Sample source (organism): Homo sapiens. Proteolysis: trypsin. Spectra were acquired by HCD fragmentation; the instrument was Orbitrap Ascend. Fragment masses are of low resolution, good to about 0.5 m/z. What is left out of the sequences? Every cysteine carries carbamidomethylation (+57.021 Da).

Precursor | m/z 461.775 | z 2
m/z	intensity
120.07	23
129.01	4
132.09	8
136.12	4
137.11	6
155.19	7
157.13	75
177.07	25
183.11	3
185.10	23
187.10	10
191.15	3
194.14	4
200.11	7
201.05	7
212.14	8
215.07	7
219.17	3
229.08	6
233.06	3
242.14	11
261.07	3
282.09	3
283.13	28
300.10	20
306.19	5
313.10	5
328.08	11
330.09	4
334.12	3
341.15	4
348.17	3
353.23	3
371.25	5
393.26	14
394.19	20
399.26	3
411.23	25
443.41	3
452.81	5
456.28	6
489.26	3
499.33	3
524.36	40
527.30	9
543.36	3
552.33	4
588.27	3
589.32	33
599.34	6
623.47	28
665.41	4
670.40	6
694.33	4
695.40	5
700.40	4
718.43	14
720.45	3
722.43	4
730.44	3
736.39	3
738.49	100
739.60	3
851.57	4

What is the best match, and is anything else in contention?
ALDVIQAGK[Label:13C(6)15N(2)] (very high, 99%)

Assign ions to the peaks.
- y1-H2O, 137.11
- y1, 155.19
- a2, 157.13
- b2, 185.10
- y2-H2O, 194.14
- y2, 212.14
- b3-H2O, 282.09
- y3, 283.13
- b3, 300.10
- a4, 371.25
- y4-H2O, 393.26
- y4-NH3, 394.19
- b4, 399.26
- y4, 411.23
- y5, 524.36
- y6, 623.47
- b7-NH3, 694.33
- y7-H2O, 720.45
- y7, 738.49
- y7+i, 739.60
- y8, 851.57